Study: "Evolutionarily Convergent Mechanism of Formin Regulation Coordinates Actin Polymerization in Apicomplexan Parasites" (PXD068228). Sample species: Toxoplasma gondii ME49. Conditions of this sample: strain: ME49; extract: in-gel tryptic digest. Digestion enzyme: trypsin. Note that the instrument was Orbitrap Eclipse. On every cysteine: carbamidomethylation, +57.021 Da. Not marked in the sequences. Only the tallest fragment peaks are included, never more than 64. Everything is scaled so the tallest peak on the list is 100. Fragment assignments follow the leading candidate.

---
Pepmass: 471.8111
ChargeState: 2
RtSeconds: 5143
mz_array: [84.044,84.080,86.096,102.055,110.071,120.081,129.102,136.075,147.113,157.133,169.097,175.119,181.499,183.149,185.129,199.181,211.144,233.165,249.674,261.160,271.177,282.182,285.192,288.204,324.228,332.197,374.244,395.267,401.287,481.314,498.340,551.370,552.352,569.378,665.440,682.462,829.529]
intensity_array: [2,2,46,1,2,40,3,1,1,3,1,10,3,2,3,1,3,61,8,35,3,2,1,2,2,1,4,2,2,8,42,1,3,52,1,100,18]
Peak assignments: 175.119 is y1 | 288.204 is y2 | 401.287 is y3 | 498.340 is y4 | 249.674 is y4++ | 569.378 is y5 | 285.192 is y5++ | 682.462 is y6 | 829.529 is y7 | 261.160 is b2 | 374.244 is b3 | 271.177 is y2-NH3 | 481.314 is y4-NH3 | 552.352 is y5-NH3 | 665.440 is y6-NH3 | 233.165 is a2 | 157.133 is internal-IA-CO | 169.097 is internal-AP | 183.149 is internal-PL-CO | 185.129 is internal-IA | 211.144 is internal-PL | 282.182 is internal-IAP | 324.228 is internal-PLL | 332.197 is internal-FIA | 395.267 is internal-IAPL | 86.096 is imm. L/I | 120.081 is imm. F
Candidate peptides:
#1 LFIAPLLR (confidence 99%)
Chemical formula: C47H79N11O9 | Share of listed intensity explained: 96% | Protein: ARID/BRIGHT DNA binding domain-containing protein (TGME49_246170, S8ERL9) | Protein positions: 1728-1735 | Organism: Toxoplasma gondii | Observed mass: 941.608 Da